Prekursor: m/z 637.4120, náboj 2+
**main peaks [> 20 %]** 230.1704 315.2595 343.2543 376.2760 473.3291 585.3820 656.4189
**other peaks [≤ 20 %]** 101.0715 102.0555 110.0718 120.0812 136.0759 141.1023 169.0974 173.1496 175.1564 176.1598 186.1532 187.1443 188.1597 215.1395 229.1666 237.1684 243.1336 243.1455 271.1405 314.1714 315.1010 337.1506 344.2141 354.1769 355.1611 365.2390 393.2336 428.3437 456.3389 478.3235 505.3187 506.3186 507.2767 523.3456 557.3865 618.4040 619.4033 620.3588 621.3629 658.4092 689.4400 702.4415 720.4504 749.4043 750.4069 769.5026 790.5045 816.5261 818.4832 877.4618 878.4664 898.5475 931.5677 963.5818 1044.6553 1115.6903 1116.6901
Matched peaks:
- imm(E), 102.0555
- cleaved tag, 230.1704
- int LEA, 314.1714
- a1, 315.2595
- b1, 343.2543
- y1, 376.2760
- a2, 428.3437
- b2, 456.3389
- y2, 505.3187
- a3, 557.3865
- b3, 585.3820
- y3, 618.4040
- b4, 656.4189
- y4, 689.4400
- b5, 769.5026
- y5, 818.4832
- b6, 898.5475
- y6, 931.5677
Match: (tmt)-LLEAIEK(tmt) (confidence 0.95) / (tmt)-LLEALEK(tmt) (confidence 0.05)
Leucine and isoleucine cannot be told apart here.
PTMs: a TMT 6/10/11-plex tag on the N-terminus and a TMT 6/10/11-plex tag on K7; Chemical formula: C53[13C]8H106N10[15N]2O16; Precursor mass error: +2.8 ppm; Backbone bonds with an ion: 6 of 6; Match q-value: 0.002; Order not shown by the fragments: none

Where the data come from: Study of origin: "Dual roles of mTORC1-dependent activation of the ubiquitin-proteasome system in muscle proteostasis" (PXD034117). The origin of the sample is Mus musculus. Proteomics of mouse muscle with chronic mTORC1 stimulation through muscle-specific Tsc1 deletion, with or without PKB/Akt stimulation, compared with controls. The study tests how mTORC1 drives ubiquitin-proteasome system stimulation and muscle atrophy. Recorded for this sample: material: skeletal muscle. Protease: trypsin. The mass spectrometer was Q Exactive HF.